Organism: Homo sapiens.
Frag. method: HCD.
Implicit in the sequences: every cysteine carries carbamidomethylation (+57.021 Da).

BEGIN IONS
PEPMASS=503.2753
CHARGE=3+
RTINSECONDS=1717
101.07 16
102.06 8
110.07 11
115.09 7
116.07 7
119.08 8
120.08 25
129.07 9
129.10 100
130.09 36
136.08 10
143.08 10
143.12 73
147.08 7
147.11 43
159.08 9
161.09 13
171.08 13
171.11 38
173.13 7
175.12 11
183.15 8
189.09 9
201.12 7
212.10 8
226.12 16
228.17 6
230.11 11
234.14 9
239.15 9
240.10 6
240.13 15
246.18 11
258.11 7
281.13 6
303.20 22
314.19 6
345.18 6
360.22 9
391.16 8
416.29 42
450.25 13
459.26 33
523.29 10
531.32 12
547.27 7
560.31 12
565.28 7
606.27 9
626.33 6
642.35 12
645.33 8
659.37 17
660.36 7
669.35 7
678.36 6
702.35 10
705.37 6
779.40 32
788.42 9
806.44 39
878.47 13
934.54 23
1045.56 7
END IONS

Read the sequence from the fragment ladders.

Precursor m/z 503.2753 at 3+ works out to 1506.804 Da neutral mass.

y ladder from the C-terminus, baseline water + proton = 19.018:
y1 147.11: +128.09 = K
y2 246.18: +99.07 = V
y3 303.20: +57.02 = G
y4 416.29: +113.09 = L/I
y5 531.32: +115.03 = D
y6 659.37: +128.05 = Q
y7 806.44: +147.07 = F
y8 934.54: +128.10 = K
Between the last y ion and the whole peptide (MH+): 573.27 = a gap, left open

b-ion ladder, read starting at the N-terminus, from a single proton (1.007):
b2 171.11: +170.10 = possibly A + V, or G + L/I
b4 345.18: +174.07 = possibly S + S

Joining the ladders at b 345.18 and y 934.54: 229.10 = possibly Q + T

From these steps alone: [170.10][174.07][229.10]KFQDLGVK. Mass does not tell L from I, so L stands for either.

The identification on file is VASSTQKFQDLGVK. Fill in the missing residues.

170.10 = VA (calculated 170.106)
174.07 = SS (calculated 174.064)
229.10 = TQ (calculated 229.106)
Its calculated mass is 1506.804 Da, and the precursor gives 1506.804.

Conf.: almost certain
Assignments:
mz,ion
101.07,immonium Q
120.08,immonium F
129.10,y1-H2O
130.09,y1-NH3
143.12,a2
147.11,y1
159.08,internal AS
161.09,internal ST-CO
171.08,internal ST-H2O
171.11,b2
189.09,internal ST
212.10,internal TQ-H2O
228.17,y2-H2O
230.11,internal TQ
240.13,b3-H2O
246.18,y2
303.20,y3
345.18,b4
391.16,internal FQD
416.29,y4
459.26,y8-NH3(2+)
523.29,y9-NH3(2+)
531.32,y5
642.35,y6-NH3
659.37,y6
669.35,y12(2+)
788.42,y7-H2O
806.44,y7
934.54,y8
1045.56,y9-NH3